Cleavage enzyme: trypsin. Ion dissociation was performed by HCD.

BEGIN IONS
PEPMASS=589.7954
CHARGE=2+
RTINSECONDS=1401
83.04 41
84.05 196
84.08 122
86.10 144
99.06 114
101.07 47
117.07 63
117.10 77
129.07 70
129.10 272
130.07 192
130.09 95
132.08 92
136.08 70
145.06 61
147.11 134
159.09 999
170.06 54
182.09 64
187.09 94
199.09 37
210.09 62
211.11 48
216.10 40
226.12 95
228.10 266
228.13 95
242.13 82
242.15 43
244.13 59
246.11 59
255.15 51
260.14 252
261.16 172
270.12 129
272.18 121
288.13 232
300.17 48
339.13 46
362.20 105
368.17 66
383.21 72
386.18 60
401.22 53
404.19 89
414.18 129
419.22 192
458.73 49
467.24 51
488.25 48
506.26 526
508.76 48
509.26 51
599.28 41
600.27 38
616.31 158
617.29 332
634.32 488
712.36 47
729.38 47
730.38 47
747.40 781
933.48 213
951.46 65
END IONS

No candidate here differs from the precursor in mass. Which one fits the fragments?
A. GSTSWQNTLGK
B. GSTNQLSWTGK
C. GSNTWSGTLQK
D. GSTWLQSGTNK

The answer is GSTWLQSGTNK, option D. How many b and y ions does each candidate match? 5 for A, 5 for B, 2 for C and 11 for D.

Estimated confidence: 99%
Marked peaks: Q-NH3 immonium at 84.05 | K-NH3 immonium at 84.08 | L/I immonium at 86.10 | Q immonium at 101.07 | a2 at 117.07 | y1-H2O at 129.10 | y1-NH3 at 130.09 | b2 at 145.06 | y1 at 147.11 | W immonium at 159.09 | int QS at 216.10 | b3-H2O at 228.10 | int LQ at 242.15 | y2-NH3 at 244.13 | b3 at 246.11 | int TW-CO at 260.14 | y2 at 261.16 | int TW-H2O at 270.12 | int WL-CO at 272.18 | int TW at 288.13 | int WL at 300.17 | y3 at 362.20 | y4-H2O at 401.22 | b4-H2O at 414.18 | y4 at 419.22 | y8-NH3 2+ at 458.73 | y8 2+ at 467.24 | y5-H2O at 488.25 | y5 at 506.26 | y9-H2O 2+ at 508.76 | y9-NH3 2+ at 509.26 | y6-H2O at 616.31 | y6-NH3 at 617.29 | y6 at 634.32 | y7 at 747.40 | y8 at 933.48